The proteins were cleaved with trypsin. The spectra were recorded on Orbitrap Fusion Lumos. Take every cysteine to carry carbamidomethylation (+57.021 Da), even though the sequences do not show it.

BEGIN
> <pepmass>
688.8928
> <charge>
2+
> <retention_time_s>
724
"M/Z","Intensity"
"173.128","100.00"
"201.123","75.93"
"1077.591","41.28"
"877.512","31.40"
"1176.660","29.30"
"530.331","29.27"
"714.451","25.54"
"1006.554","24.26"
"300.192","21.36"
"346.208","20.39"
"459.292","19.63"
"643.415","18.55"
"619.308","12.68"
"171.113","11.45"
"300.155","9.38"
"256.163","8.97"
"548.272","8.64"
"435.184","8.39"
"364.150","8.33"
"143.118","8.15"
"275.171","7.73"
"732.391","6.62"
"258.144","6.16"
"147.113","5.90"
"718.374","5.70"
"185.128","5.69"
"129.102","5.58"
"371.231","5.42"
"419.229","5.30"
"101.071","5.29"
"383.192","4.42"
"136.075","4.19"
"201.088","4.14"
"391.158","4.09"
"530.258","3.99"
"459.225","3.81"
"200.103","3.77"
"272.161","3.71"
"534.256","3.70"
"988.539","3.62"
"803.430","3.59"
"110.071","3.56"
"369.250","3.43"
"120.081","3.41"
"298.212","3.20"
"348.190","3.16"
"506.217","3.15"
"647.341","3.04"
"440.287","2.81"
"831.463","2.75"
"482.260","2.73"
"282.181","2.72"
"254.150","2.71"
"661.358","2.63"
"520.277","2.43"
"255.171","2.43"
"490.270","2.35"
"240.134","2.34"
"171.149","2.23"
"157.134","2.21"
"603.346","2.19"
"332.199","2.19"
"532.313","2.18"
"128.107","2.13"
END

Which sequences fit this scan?
TVVAEYAIALAQK
Probability: 0.99

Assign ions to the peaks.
{"Q immonium": 101.07, "y1-H2O": 129.10, "Y immonium": 136.08, "int VA-CO": 143.12, "y1": 147.11, "int AI-CO": 157.13, "int VA": 171.11, "a2": 173.13, "int AI": 185.13, "int AQ": 200.10, "int AE": 201.09, "b2": 201.12, "int AIA": 256.16, "y2-NH3": 258.14, "y2": 275.17, "b3-H2O": 282.18, "int IAL": 298.21, "int VAE": 300.16, "b3": 300.19, "y3": 346.21, "int YAI": 348.19, "int AEY": 364.15, "int AIAL": 369.25, "b4": 371.23, "int YAIA": 419.23, "int AEYA": 435.18, "y4": 459.29, "b5-H2O": 482.26, "y5": 530.33, "y6": 643.42, "y7": 714.45, "y8": 877.51, "y9-H2O": 988.54, "y9": 1006.55, "y10": 1077.59, "y11": 1176.66}

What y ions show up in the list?
y1, y2, y3, y4, y5, y6, y7, y8, y9, y10 and y11.